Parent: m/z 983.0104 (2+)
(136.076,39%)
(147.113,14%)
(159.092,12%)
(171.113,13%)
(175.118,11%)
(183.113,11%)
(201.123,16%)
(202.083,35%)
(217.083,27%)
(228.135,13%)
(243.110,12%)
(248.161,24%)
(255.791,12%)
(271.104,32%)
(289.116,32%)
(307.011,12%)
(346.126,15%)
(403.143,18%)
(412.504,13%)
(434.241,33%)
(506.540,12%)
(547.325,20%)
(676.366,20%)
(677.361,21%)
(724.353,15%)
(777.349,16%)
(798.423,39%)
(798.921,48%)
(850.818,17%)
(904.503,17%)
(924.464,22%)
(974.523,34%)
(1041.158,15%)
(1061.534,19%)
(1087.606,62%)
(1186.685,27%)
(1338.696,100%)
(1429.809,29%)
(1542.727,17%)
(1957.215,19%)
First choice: SNSFTNQVLAQVELWTK
ID confidence: 0.99
Formula: C88H137N23O28
Backbone bonds with an ion: 10 of 16
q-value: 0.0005
Precursor neutral mass: 1964.006 Da
Cleavage: one end was not made by the enzyme
Stretches of unproven order: S1-N2, F4-Q7, A10-V12
Assigned peaks:
147.113	y1
159.092	imm W
202.083	b2
248.161	y2
271.104	b3-H2O
289.116	b3
434.241	y3
547.325	y4
676.366	y5
974.523	y8
1087.606	y9
1186.685	y10

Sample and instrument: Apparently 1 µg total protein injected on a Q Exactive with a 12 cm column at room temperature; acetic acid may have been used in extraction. The protease used was trypsin. MS/MS fragmentation: HCD.